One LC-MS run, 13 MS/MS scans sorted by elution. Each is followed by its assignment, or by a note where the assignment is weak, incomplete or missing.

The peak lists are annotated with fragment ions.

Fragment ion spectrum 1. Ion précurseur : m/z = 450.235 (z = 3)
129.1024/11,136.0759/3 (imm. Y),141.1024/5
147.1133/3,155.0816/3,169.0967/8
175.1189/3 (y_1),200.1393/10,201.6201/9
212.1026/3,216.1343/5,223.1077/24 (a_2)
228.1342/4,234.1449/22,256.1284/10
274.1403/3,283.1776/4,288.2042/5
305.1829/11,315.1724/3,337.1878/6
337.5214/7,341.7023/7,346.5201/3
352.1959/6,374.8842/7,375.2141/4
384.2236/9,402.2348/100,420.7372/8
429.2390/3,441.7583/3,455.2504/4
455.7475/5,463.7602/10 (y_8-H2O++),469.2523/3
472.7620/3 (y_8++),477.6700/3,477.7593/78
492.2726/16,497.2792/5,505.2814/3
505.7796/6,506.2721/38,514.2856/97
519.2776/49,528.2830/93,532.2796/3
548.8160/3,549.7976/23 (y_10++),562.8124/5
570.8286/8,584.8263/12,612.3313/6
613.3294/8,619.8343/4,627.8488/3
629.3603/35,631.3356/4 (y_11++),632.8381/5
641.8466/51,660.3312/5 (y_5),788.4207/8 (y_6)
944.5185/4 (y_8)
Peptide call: SYGPGVKEEQVR - 90%
Explained intensity: 9% | Backbone bonds with an ion: 6 of 11 | Measured neutral mass: 1347.683 Da

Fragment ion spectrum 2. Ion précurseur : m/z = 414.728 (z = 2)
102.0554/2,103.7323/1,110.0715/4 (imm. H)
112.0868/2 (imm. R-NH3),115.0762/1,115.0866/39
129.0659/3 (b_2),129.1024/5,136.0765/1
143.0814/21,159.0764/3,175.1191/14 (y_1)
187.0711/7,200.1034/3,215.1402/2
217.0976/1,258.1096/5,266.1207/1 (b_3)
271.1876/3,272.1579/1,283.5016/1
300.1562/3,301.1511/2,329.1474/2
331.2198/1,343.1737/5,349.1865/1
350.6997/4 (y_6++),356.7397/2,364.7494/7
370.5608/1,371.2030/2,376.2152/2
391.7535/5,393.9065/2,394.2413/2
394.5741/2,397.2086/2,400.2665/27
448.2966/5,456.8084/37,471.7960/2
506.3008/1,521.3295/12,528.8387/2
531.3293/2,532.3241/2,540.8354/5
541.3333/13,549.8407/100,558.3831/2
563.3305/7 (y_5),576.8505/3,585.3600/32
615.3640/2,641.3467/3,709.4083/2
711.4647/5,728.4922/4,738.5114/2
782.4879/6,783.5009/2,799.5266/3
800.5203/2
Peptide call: AGHGLFAR - 90%
Explained intensity: 8% | Backbone bonds with an ion: 3 of 7 | Measured neutral mass: 827.441 Da
Probable second peptide in the scan: AAGEIAGLKVRR [z=3] - b_2 143.0814, b_3 200.1034, b_4 329.1474, y_2 331.2198, y_4 558.3831, y_6 728.4922, y_7 799.5266

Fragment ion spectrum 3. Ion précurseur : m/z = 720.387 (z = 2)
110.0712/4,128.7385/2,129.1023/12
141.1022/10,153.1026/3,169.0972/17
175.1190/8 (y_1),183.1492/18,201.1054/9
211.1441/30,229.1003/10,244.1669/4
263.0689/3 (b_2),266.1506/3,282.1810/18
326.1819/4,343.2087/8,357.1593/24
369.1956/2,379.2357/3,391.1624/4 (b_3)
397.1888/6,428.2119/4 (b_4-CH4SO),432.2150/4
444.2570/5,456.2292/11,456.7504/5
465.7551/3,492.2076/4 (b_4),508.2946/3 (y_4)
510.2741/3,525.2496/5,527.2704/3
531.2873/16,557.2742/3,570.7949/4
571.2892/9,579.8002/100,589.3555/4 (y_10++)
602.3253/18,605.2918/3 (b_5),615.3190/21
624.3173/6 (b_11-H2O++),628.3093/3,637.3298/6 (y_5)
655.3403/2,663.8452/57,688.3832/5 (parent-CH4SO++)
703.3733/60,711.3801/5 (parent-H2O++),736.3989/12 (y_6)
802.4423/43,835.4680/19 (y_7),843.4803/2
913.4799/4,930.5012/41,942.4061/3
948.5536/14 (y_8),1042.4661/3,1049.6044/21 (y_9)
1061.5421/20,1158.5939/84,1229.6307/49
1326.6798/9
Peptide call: M[Oxidation]DKTIVVEYVAR - 90%
Explained intensity: 13% | Backbone bonds with an ion: 8 of 11 | Measured neutral mass: 1438.759 Da

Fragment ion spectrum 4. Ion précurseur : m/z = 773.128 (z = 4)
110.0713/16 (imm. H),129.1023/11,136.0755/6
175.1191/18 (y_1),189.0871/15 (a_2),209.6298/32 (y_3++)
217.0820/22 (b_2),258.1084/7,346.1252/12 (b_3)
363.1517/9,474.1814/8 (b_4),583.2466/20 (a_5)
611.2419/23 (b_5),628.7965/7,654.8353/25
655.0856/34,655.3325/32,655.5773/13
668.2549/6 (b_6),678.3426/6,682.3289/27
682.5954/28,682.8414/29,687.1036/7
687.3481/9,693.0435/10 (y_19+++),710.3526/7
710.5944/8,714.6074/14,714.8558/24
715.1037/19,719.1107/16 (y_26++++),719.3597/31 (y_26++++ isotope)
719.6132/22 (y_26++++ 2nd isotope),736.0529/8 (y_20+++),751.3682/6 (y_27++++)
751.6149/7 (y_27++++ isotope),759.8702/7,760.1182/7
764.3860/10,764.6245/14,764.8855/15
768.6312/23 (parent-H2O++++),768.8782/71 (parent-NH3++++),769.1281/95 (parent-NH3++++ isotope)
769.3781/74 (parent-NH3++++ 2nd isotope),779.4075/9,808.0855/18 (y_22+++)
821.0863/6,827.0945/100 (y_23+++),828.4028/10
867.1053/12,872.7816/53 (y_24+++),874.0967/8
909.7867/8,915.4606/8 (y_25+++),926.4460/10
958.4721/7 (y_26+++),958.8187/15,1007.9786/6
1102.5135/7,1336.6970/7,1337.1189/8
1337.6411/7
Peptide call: SEEQHGSEENGGIRINKFLASCGIDSRR - 90%
Explained intensity: 60% | Backbone bonds with an ion: 10 of 27 | Measured neutral mass: 3088.483 Da

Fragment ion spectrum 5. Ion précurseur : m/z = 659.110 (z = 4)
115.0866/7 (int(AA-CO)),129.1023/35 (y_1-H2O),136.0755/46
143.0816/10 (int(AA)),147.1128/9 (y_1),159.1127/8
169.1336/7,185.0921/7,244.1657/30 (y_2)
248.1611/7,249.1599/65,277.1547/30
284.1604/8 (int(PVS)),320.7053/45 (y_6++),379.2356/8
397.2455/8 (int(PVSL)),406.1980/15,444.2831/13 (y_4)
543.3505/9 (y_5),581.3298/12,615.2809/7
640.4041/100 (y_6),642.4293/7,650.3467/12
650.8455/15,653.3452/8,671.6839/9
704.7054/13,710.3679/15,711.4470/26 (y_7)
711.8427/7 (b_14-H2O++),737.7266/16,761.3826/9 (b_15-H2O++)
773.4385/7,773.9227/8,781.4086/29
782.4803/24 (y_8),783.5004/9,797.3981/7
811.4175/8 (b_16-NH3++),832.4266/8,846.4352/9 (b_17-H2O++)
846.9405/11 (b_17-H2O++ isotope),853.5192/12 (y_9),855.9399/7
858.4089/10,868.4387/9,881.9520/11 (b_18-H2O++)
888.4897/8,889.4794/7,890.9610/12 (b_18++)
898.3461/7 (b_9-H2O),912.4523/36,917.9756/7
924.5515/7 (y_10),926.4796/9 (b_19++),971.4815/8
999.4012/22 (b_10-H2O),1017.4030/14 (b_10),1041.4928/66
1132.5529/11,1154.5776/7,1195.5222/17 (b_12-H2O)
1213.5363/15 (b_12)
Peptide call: ETSSSSHAETPVKVVVAAAAAPVSLPK - 90%
Explained intensity: 47% | Backbone bonds with an ion: 11 of 26 | Measured neutral mass: 2632.411 Da

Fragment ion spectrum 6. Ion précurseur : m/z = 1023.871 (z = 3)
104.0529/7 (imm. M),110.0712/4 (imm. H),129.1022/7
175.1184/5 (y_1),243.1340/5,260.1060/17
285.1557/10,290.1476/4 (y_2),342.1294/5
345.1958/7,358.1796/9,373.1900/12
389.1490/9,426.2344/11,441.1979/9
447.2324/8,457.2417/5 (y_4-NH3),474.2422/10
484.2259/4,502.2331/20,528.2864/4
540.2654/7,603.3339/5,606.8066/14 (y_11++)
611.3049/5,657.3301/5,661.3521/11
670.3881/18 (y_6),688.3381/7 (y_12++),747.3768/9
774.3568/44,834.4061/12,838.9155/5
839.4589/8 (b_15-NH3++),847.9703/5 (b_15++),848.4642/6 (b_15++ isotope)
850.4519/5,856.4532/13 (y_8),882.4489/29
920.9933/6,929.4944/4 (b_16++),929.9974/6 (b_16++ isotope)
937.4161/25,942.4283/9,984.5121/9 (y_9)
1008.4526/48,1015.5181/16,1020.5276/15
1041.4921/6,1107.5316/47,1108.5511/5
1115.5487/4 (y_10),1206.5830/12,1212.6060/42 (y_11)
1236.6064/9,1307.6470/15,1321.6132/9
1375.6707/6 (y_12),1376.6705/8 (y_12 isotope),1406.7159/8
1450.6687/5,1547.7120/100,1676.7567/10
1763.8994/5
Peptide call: QKHLKFDVILANGTEYPMQGEPVAIDR - 45%; or QKHIKFDVILANGTEYPMQGEPVAIDR - 45%
These differ only by I and L, which have the same mass.
Measured neutral mass: 3068.591 Da

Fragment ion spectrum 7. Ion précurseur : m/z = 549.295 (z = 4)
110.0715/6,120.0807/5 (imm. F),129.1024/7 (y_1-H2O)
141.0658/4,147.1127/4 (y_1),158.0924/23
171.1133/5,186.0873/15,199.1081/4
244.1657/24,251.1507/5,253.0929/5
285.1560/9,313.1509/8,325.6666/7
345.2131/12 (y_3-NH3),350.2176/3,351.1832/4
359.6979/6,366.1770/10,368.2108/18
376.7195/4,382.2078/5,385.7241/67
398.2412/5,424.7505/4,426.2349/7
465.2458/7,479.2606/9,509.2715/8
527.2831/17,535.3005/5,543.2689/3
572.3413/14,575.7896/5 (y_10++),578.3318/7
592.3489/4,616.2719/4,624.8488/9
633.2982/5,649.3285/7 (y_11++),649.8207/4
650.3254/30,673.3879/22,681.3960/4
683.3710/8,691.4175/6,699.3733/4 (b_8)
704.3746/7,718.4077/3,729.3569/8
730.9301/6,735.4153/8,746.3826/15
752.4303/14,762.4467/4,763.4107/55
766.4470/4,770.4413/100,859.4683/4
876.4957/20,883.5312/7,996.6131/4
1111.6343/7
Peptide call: APIFVGGGVVFGPRPCDYSKK - 60%
Measured neutral mass: 2193.151 Da
Probable second peptide in the scan: NAVLHDLLPTNITPK [z=3] - b_2 186.0873, y_2 244.1657, b_3 285.1560, b_4 398.2412, b_5 535.3005, y_5 572.3413, b_6 650.3254, y_6 673.3879, b_7 763.4107, y_7 770.4413, b_8 876.4957, y_9 996.6131, y_10 1111.6343

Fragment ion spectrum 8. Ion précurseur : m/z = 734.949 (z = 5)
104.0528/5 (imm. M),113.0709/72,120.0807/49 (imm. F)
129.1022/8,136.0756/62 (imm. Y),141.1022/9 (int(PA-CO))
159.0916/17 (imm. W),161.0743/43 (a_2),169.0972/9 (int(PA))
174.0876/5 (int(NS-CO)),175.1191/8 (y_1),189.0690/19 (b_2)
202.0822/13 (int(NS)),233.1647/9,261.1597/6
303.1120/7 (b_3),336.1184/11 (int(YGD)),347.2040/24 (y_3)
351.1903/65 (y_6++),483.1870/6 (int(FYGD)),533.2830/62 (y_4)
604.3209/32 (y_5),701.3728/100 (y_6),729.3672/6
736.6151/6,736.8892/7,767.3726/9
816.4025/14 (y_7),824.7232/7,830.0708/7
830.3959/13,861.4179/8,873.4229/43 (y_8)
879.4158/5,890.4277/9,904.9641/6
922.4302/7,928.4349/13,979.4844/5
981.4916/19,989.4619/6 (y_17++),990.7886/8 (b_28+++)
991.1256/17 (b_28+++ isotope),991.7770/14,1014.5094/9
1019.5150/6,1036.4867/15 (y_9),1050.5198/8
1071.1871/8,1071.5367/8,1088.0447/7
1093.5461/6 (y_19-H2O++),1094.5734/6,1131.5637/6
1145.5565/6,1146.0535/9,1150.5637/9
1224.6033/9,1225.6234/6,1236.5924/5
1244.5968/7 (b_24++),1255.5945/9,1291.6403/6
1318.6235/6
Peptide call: GMNSAGYGMGKDQLGLIHDRDTVAFYGDPAWTAR - 90%
Explained intensity: 65% | Backbone bonds with an ion: 12 of 33 | Measured neutral mass: 3669.709 Da

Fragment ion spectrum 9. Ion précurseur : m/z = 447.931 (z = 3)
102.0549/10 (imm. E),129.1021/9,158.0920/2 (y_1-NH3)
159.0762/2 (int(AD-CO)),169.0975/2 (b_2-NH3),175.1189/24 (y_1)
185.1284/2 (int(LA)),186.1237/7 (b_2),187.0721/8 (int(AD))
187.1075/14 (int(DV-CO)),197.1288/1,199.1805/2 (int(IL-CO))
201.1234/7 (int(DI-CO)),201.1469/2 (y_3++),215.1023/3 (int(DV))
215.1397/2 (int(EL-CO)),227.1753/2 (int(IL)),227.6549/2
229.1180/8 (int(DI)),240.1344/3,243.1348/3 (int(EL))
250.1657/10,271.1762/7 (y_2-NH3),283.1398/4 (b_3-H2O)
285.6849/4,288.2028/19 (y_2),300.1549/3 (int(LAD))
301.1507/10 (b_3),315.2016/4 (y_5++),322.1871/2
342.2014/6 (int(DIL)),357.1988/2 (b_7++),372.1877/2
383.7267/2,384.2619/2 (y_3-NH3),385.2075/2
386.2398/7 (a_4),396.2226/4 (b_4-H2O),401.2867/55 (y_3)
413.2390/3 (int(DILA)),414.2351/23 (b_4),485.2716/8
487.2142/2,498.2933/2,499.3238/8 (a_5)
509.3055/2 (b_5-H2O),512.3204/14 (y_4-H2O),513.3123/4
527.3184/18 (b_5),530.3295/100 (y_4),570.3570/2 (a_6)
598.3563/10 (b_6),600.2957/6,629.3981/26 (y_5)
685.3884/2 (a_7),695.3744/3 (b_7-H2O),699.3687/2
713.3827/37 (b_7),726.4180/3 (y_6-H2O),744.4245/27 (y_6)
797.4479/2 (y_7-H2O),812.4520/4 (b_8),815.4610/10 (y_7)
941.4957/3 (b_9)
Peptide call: GKDILADVELLR - 99%
Explained intensity: 89% | Backbone bonds with an ion: 10 of 11 | Measured neutral mass: 1340.771 Da

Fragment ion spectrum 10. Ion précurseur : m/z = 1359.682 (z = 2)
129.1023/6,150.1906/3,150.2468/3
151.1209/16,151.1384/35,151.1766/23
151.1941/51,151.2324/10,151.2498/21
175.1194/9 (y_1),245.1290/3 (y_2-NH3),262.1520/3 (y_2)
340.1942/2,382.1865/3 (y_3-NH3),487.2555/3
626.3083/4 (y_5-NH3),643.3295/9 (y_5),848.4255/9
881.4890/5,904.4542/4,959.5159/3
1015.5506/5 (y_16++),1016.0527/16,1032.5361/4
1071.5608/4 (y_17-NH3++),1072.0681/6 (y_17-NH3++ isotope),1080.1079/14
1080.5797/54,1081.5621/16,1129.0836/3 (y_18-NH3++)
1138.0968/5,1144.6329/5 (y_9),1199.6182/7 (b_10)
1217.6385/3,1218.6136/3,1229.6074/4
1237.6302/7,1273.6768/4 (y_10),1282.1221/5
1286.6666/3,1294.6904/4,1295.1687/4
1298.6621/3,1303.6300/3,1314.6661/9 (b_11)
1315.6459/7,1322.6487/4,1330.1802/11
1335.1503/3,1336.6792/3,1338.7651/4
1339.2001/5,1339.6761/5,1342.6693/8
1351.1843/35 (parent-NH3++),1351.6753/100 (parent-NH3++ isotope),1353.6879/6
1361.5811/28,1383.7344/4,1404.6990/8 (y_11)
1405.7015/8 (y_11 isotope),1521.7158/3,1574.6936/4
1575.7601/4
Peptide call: MNAQDELKIRDMEILFQPFHSR - 90%
Explained intensity: 34% | Backbone bonds with an ion: 8 of 21 | Measured neutral mass: 2717.349 Da

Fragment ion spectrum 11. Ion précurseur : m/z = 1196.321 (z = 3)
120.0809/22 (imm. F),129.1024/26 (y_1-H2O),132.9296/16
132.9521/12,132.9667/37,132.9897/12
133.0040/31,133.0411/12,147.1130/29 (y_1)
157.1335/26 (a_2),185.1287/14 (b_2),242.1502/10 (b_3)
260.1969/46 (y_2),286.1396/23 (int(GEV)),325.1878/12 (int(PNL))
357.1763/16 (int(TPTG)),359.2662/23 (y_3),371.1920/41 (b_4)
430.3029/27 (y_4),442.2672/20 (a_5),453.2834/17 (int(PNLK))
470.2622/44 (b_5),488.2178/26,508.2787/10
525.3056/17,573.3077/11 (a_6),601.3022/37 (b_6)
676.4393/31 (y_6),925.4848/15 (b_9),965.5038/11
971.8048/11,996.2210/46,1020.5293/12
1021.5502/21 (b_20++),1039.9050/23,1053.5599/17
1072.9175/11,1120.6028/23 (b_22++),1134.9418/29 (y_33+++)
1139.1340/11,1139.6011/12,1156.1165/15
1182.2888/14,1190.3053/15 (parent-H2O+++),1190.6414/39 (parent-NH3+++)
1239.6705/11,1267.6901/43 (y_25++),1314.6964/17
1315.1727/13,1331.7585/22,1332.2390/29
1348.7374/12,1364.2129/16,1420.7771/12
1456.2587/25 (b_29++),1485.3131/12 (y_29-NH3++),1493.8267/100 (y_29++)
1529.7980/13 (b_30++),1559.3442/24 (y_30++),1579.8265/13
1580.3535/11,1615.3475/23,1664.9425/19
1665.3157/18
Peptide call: AIGEVMPNLKGSLNGASFRVPTPTGSLTDFVAVLK - 90%
Explained intensity: 59% | Backbone bonds with an ion: 15 of 34 | Measured neutral mass: 3585.941 Da

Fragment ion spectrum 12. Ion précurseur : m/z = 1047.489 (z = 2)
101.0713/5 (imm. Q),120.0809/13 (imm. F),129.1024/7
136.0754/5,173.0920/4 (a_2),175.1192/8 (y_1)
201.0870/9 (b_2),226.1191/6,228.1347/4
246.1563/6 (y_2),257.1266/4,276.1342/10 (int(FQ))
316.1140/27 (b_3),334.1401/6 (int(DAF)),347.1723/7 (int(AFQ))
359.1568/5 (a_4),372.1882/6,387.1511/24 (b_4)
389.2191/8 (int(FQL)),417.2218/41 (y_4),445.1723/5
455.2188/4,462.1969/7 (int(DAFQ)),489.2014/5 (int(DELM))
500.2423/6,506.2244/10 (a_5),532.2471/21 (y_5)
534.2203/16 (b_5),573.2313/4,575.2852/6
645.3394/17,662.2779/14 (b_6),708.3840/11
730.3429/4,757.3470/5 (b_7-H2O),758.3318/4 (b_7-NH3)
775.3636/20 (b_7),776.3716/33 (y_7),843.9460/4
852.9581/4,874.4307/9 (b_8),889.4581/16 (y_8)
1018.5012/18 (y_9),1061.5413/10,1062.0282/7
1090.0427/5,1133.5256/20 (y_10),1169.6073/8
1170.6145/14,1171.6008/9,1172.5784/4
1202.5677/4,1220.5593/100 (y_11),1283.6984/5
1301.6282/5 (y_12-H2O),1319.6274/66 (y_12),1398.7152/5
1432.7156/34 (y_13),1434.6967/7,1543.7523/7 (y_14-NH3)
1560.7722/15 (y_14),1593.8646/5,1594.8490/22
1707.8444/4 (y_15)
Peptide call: AEDAFQLVSDELMLDGNAR - 90%
Explained intensity: 75% | Backbone bonds with an ion: 15 of 18 | Measured neutral mass: 2092.963 Da

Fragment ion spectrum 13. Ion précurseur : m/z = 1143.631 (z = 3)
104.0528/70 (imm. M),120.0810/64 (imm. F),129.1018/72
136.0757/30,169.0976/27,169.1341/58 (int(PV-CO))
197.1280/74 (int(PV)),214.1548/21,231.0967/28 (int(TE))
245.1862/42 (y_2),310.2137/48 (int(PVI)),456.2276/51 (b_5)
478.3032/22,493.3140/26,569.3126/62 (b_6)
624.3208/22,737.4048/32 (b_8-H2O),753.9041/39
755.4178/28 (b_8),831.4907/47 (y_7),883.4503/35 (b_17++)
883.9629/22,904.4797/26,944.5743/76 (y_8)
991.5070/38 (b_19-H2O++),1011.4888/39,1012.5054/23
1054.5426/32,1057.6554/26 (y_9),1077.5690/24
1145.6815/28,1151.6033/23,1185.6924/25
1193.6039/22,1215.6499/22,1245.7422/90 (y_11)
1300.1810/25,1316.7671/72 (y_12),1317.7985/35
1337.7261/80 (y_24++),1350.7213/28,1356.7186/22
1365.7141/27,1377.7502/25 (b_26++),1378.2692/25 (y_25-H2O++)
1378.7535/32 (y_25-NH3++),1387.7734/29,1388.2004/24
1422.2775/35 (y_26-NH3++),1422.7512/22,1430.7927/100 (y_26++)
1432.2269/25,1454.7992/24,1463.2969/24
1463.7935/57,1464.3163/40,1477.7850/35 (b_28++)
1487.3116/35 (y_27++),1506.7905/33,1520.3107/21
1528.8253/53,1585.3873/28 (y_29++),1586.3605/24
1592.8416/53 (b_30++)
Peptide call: AGMPVISVPNRVTEQADFSLATSIIRSLTELL - 90%
Explained intensity: 57% | Backbone bonds with an ion: 13 of 31 | Measured neutral mass: 3427.871 Da

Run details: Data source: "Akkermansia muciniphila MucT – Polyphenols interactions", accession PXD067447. Species: Akkermansia muciniphila ATCC BAA-835. Sample conditions: strain: MucT (ATCC BAA-835); material: cells; medium: basal medium; treatment: vehicle control; time: 21 h. Digest: trypsin. The mass spectrometer used was Orbitrap Exploris 480, with HCD as the fragmentation method.